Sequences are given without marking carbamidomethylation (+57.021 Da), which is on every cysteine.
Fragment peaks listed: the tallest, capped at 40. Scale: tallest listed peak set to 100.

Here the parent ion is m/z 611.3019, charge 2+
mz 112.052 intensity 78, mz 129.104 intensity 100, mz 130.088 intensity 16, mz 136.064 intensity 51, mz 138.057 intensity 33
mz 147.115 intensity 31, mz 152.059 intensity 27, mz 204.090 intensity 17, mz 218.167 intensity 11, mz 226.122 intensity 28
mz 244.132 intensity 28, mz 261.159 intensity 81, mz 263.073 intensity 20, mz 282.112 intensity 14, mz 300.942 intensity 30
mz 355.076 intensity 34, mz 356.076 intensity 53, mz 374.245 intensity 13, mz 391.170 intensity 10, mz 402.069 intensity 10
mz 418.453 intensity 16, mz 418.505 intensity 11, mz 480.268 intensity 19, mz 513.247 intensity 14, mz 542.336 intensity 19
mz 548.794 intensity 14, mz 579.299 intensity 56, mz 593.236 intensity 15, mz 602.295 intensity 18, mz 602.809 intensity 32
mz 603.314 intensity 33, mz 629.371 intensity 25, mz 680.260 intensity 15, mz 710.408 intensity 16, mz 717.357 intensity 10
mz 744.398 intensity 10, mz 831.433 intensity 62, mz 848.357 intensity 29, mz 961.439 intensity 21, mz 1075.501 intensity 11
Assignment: M(+15.99)DKSDSPALNK 0.99
PTMs: oxidation on M1 | Bonds covered: 8 of 10 | Source protein: Small ribosomal subunit protein uS12 (rpsL, A0AAW9K7T0) | Position in protein: 16-26 | Neutral mass: 1220.589 Da | Order not shown by the fragments: M1-D2, P7-A8
Peak annotations:
129.104  y1-H2O
130.088  y1-NH3
147.115  y1
244.132  y2-NH3
261.159  y2
263.073  b2
374.245  y3
391.170  b3
480.268  y9²⁺
542.336  y5
579.299  prec-CH4SO²⁺
593.236  b5
602.295  prec-H2O²⁺
629.371  y6
680.260  b6
744.398  y7
831.433  y8
848.357  b8
961.439  b9

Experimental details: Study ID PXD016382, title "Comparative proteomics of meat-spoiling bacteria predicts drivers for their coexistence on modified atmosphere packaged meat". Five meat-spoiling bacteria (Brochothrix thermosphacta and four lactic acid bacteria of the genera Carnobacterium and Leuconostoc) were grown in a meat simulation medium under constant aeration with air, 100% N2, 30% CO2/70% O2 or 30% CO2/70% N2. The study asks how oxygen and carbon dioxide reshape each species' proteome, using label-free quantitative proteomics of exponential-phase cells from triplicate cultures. Recorded for this sample: material: bacterial cells; medium: meat simulation medium; time: exponential growth phase. Digest: trypsin. The mass spectrometer used was Q Exactive HF-X, with HCD as the fragmentation method.